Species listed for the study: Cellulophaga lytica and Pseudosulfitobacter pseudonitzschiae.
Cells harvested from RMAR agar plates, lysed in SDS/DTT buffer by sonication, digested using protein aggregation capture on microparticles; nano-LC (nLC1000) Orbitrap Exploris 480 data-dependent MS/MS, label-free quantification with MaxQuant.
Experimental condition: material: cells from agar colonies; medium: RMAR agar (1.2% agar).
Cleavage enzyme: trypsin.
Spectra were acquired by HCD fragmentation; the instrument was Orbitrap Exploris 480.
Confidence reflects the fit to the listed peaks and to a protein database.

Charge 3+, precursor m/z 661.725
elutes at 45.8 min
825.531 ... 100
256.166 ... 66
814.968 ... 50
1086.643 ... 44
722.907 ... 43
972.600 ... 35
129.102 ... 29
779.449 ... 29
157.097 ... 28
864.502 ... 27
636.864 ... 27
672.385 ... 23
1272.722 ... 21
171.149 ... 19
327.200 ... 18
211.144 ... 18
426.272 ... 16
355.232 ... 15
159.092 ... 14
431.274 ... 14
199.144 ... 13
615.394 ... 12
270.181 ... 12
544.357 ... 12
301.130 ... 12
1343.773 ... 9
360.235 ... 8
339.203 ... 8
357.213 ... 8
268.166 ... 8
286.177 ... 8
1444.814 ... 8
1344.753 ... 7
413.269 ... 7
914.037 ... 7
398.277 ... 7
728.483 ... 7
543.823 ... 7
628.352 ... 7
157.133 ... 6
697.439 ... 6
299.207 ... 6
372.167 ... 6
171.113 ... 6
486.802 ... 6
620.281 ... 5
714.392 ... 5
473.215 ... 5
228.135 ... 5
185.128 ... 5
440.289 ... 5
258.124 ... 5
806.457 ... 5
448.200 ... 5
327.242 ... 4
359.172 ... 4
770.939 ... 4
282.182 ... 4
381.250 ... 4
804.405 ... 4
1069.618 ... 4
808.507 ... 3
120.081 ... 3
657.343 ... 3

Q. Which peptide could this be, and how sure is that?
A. GVVVAITAWNFPLALAGRK
Certainty: 99%
Other candidates: none found

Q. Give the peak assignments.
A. 120.081 imm. F, 129.102 a2, 157.097 b2, 157.133 internal AI-CO, 159.092 imm. W, 171.113 internal VA, 171.149 internal VV-CO, 185.128 internal AI, 199.144 internal VV, 211.144 internal PL, 256.166 b3, 258.124 internal AW, 268.166 internal AIT-H2O, 270.181 internal VVA, 282.182 internal PLA, 286.177 internal AIT, 301.130 internal WN, 327.242 a4, 355.232 b4, 357.213 internal AITA, 359.172 internal TAW, 360.235 y3, 372.167 internal AWN, 398.277 a5, 413.269 y8++, 426.272 b5, 431.274 y4, 448.200 internal WNF, 473.215 internal TAWN, 486.802 y9++, 543.823 y10++, 544.357 y5, 615.394 y6, 628.352 y11-NH3++, 636.864 y11++, 672.385 y12++, 714.392 y13-NH3++, 722.907 y13++, 728.483 y7, 770.939 y14-NH3++, 779.449 y14++, 806.457 y15-NH3++, 808.507 y8-NH3, 814.968 y15++, 825.531 y8, 864.502 y16++, 914.037 y17++, 972.600 y9, 1069.618 y10-NH3, 1086.643 y10, 1272.722 y11, 1444.814 y13

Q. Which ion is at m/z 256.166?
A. The identity of the m/z 256.166 peak is b3: the first 3 residues (GVV), charge 1+.

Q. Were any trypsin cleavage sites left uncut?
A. The number of missed sites is 1: after R18.